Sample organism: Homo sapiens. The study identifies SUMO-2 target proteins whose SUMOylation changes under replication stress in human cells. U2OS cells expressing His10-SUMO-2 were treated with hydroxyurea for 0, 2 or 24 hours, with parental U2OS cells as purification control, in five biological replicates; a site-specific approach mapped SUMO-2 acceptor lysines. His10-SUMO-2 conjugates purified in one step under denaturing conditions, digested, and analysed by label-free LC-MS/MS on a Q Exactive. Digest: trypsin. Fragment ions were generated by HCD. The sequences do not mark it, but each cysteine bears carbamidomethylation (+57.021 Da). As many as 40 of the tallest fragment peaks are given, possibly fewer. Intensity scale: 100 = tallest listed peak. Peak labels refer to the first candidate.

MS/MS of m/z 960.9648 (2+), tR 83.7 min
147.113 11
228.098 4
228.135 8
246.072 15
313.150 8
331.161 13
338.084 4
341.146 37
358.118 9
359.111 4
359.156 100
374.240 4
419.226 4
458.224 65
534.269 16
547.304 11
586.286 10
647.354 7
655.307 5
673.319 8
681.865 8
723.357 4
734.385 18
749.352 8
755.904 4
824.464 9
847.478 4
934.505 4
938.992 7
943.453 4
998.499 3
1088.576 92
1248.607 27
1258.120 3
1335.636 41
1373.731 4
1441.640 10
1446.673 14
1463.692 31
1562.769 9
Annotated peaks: 147.113 = y1, 374.240 = y4, 534.269 = y5, 647.354 = y6, 734.385 = y7, 847.478 = y8, 934.505 = y9, 1088.576 = y11, 1248.607 = y12, 1335.636 = y13, 1463.692 = y14, 1562.769 = y15, 246.072 = b2, 359.156 = b3, 458.224 = b4, 586.286 = b5, 673.319 = b6, 1446.673 = y14-17, 723.357 = y14-18^2, 341.146 = b3-18, 655.307 = b6-18, 331.161 = a3, 228.135 = internal-VQ
Top candidate: [Carbamyl]-DSLVQSCPGSLSLCAGVK (confident, 99%)
Modified residues: carbamylation on the N-terminus
Elemental formula: C78H133N23O29S2
Monoisotopic mass: 1919.9081 Da
Taxon: Homo sapiens
Observed mass: 1919.915 Da
Order not fixed by the main ion series: D1-S2, P8-G9, A15-V17